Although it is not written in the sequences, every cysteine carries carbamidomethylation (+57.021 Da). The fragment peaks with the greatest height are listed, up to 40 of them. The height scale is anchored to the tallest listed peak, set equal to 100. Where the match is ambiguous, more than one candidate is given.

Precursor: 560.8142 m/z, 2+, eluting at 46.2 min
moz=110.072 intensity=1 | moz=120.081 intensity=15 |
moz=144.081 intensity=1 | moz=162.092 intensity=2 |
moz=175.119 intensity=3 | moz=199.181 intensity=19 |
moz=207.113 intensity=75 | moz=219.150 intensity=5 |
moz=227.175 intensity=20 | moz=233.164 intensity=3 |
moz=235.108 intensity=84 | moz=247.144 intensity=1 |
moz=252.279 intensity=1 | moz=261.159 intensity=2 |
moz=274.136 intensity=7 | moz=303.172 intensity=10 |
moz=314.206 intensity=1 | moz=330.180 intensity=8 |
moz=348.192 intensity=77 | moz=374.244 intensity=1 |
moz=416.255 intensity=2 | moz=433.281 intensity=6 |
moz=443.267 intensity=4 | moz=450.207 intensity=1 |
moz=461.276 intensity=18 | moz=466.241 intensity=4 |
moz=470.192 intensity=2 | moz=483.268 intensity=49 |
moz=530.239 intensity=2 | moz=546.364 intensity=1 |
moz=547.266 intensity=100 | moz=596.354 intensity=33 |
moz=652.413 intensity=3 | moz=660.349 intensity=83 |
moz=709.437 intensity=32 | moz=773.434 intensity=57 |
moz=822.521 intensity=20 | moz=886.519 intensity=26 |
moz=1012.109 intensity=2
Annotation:
175.119 → y1
547.266 → y4
274.136 → y4 2+
660.349 → y5
773.434 → y6
886.519 → y7
235.108 → b2
348.192 → b3
461.276 → b4
483.268 → y4-CH4SO
530.239 → y4-NH3
596.354 → y5-CH4SO
709.437 → y6-CH4SO
822.521 → y7-CH4SO
330.180 → b3-H2O
443.267 → b4-H2O
207.113 → a2
433.281 → a4
199.181 → int. LI-CO
227.175 → int. LI
233.164 → int. FL-CO
261.159 → int. FL
374.244 → int. FLI
120.081 → immonium F
Candidate sequences:
* SFLILPM[Oxidation]QR (very high, 99%)
Molecular formula: C51H85N13O13S
Error: +2.5 ppm
Stretches of unproven order: S1-F2, P6-Q8

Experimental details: The sample is from Homo sapiens. MS/MS fragmentation: HCD.